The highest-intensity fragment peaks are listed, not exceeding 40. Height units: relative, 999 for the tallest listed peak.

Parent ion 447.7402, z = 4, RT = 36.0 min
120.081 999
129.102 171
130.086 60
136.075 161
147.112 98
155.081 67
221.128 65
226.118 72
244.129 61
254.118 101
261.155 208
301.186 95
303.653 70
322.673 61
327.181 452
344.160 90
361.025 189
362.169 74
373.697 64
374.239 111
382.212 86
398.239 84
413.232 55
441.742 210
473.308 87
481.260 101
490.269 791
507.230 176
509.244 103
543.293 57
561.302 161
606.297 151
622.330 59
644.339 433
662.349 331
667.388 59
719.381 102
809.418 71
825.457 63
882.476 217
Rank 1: KATPYTFPGGTGHVINK, 99%
Mods: none; Molecular formula: C82H126N22O23; Calculated monoisotopic mass: 1786.9366 Da; Precursor error: -2.7 ppm; Matched intensity: 84%; Cleavages seen: 12 of 16; Source protein: Polypeptide N-acetylgalactosaminyltransferase 13 (GALNT13, Q8IUC8); Location: 347-363; Protein's organism: Homo sapiens
Fragment ions: 120.081 imm F; 129.102 y1-H2O; 130.086 y1-NH3; 136.075 imm Y; 147.112 y1; 155.081 int. PG; 244.129 y2-NH3; 261.155 y2; 301.186 b3; 322.673 b6-H2O²⁺; 327.181 y10³⁺; 344.160 int. TPY-H2O; 362.169 int. TPY; 374.239 y3; 398.239 b4; 413.232 y8²⁺; 441.742 y9²⁺; 473.308 y4; 481.260 y10-H2O²⁺; 490.269 y10²⁺; 507.230 int. PGGTGH; 543.293 b5-H2O; 561.302 b5; 644.339 b6-H2O; 662.349 b6; 667.388 y6; 809.418 b7; 825.457 y8; 882.476 y9

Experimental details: Sampled organism(s): Homo sapiens. The digestion used trypsin. Which fragmentation method? HCD.